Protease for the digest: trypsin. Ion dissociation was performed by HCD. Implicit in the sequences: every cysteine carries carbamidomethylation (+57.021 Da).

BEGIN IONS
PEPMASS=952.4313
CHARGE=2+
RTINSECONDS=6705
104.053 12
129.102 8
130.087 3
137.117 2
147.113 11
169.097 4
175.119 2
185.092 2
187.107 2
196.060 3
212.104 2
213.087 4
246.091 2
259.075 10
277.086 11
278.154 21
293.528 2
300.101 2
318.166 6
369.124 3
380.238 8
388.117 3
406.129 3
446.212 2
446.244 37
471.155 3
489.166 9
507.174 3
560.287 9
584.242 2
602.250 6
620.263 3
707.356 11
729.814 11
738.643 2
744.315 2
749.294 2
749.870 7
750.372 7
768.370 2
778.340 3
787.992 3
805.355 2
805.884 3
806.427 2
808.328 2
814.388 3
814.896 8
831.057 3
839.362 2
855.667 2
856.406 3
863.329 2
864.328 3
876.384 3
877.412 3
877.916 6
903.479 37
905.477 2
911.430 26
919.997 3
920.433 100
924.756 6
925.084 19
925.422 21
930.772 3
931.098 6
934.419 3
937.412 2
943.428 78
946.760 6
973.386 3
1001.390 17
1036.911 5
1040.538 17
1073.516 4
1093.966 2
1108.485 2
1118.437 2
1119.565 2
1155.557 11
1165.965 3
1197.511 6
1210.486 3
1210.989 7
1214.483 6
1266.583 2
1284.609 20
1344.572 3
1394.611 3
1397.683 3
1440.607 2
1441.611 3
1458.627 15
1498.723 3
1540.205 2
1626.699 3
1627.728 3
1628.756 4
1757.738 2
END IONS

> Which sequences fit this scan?
EM(+15.99)ETLEDHPVFNPAMK, probability 0.99

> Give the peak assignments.
| m/z | ion |
|---|---|
| 920.433 | p-CH4SO++ |
| 943.428 | p-H2O++ |
| 903.479 | y(8) |
| 446.244 | y(4) |
| 278.154 | y(2) |
| 1284.609 | y(11) |
| 1001.390 | b(8) |
| 1040.538 | y(9) |
| 1458.627 | b(12) |
| 104.053 | immonium M |
| 277.086 | b(2) |
| 707.356 | y(6) |
| 1155.557 | y(10) |
| 147.113 | y(1) |
| 729.814 | b(12)++ |
| 259.075 | b(2)-H2O |
| 489.166 | b(4)-H2O |
| 560.287 | y(5) |
| 129.102 | y(1)-H2O |
| 750.372 | y(13)++ iso1 |
| 749.870 | y(13)++ |
| 1197.511 | b(10) |
| 602.250 | b(5)-H2O |
| 213.087 | b(2)-CH4SO |
| 169.097 | internal PA |
| 1397.683 | y(12) |
| 388.117 | b(3)-H2O |
| 130.087 | y(1)-NH3 |
| 1344.572 | b(11) |
| 507.174 | b(4) |
| 1626.699 | b(14) |
| 814.388 | y(14)++ |
| 1441.611 | b(12)-NH3 |
| 864.328 | b(7) |
| 805.884 | y(14)-NH3++ |
| 406.129 | b(3) |
| 778.340 | b(13)++ |
| 1498.723 | y(13) |
| 620.263 | b(5) |
| 212.104 | internal NP |
| 1757.738 | b(15) |
| 1266.583 | y(11)-H2O |
| 805.355 | b(14)-NH3++ |
| 1440.607 | b(12)-H2O |
| 806.427 | y(7) |
| 749.294 | b(6) |

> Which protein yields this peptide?
ATP-dependent RNA helicase DHX29 (DHX29, Q7Z478), residues 303 to 318.

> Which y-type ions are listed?
y1, y2, y4, y5, y6, y7, y8, y9, y10, y11, y12, y13 and y14.

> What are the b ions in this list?
b2, b3, b4, b5, b6, b7, b8, b10, b11, b12, b13, b14 and b15.

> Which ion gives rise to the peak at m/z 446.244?
You are looking at y(4) at m/z 446.244, which corresponds to the last 4 residues (PAMK), charge 1+.